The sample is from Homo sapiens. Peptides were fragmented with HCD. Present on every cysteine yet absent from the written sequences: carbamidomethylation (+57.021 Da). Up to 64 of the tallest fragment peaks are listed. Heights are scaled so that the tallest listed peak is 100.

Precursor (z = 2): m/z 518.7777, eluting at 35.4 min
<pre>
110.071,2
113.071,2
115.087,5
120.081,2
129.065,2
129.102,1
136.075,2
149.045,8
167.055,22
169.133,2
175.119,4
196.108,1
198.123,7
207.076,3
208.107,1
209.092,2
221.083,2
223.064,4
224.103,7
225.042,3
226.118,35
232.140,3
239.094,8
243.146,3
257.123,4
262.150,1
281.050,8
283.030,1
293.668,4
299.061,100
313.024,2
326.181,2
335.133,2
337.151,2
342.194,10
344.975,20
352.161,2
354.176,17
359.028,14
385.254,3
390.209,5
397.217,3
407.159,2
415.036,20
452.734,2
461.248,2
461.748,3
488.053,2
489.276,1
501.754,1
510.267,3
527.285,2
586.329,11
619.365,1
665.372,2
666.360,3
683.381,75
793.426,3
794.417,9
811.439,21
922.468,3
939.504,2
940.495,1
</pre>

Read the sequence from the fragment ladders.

The precursor ion (m/z 518.7777, charge 2+) has a neutral mass of 1035.541 Da.

y series, C-terminal residue first, counted from water plus a proton (19.018):
y1 175.119: +156.101 = R
y2 262.150: +87.031 = S
y? 390.209: +128.059 = a gap that could be Q, or A + G
y? 489.276: +99.067 = V
y? 586.329: +97.053 = P
y? 683.381: +97.052 = P
y? 811.439: +128.058 = Q
y? 939.504: +128.065 = Q
Final y -> MH+: 97.04 = P

Start at 1.007 (a proton) and follow the b series from the N-terminus:
b2 226.118: +225.111 = a gap that could be P + Q
b3 354.176: +128.058 = Q

The steps fix PQQPPV[gap 128.059]SR, where a mass stands for residues that they leave open.

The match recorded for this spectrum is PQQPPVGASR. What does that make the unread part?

The gap of 128.059 is GA, calculated 128.059.
Whole peptide: calculated 1035.546 Da, measured 1035.541.

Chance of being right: 99%
Peak identities: y1 175.119; y2 262.150; y4 390.209; y5 489.276; y6 586.329; y6 2+ 293.668; y7 683.381; y7 2+ 342.194; y8 811.439; y9 939.504; b2 226.118; b3 354.176; y7-H2O 665.372; y7-NH3 666.360; y8-H2O 793.426; y8-NH3 794.417; y8-H2O 2+ 397.217; y9-NH3 922.468; y9-H2O 2+ 461.248; b2-H2O 208.107; b2-NH3 209.092; b3-NH3 337.151; a2 198.123; a3 326.181; precursor-NH3 2+ 510.267; int GA 129.065; int QQ 257.123